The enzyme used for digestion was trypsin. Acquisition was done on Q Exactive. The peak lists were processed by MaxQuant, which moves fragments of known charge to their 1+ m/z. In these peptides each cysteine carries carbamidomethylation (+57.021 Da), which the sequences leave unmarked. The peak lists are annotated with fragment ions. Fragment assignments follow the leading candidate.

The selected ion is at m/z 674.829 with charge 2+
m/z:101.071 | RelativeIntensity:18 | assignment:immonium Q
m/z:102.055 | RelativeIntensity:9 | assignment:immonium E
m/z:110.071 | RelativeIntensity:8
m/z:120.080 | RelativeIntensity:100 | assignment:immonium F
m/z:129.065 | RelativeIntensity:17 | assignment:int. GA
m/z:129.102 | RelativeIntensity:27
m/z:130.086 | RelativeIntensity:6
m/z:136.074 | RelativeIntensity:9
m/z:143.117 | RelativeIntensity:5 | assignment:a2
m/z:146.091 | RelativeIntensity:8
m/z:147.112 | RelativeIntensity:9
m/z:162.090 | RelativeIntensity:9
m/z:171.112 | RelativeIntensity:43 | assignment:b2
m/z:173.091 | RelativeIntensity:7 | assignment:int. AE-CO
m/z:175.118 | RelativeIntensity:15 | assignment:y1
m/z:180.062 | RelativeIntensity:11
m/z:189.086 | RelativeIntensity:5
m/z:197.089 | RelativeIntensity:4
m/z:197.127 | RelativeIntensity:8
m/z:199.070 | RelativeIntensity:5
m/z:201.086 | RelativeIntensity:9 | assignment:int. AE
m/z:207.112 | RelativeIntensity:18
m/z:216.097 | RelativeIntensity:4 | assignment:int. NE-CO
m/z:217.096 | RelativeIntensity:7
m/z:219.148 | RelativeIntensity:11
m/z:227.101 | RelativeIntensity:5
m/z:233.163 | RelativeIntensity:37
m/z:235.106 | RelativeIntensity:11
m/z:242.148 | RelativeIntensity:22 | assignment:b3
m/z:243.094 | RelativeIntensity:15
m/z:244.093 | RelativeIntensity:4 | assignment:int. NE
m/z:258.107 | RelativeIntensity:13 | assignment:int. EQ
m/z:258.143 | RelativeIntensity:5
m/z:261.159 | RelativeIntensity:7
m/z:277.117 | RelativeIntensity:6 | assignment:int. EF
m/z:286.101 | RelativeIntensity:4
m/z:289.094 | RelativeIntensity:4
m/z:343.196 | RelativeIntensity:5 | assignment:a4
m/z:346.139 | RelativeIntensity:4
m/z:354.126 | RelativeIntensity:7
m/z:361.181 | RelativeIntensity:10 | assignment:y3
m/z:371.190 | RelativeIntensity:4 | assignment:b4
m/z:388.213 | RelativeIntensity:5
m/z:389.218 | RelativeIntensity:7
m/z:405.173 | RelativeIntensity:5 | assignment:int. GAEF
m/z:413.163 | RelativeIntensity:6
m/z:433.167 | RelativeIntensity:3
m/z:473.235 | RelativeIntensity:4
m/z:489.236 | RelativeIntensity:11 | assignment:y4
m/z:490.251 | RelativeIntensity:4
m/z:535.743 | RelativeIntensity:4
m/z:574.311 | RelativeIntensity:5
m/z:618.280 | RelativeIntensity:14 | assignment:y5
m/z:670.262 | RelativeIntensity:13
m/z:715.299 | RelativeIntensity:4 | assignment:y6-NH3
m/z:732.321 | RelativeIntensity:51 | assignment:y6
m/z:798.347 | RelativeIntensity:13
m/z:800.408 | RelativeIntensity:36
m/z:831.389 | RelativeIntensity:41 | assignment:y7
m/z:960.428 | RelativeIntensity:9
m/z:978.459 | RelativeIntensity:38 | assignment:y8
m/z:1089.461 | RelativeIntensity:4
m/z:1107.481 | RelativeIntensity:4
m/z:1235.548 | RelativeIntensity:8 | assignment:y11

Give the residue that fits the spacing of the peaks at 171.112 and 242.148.
The residue matching the gap of 71.036 is alanine (A), residue mass 71.037.

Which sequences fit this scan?
  LGAEFVNEQGER (confident)

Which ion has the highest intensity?
The peak at m/z 120.080 is the ion immonium F, which here means the immonium ion of phenylalanine.

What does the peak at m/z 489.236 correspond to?
Assignment for m/z 489.236: y4, i.e. the last 4 residues (QGER), charge 1+.

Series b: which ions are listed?
b2, b3 and b4.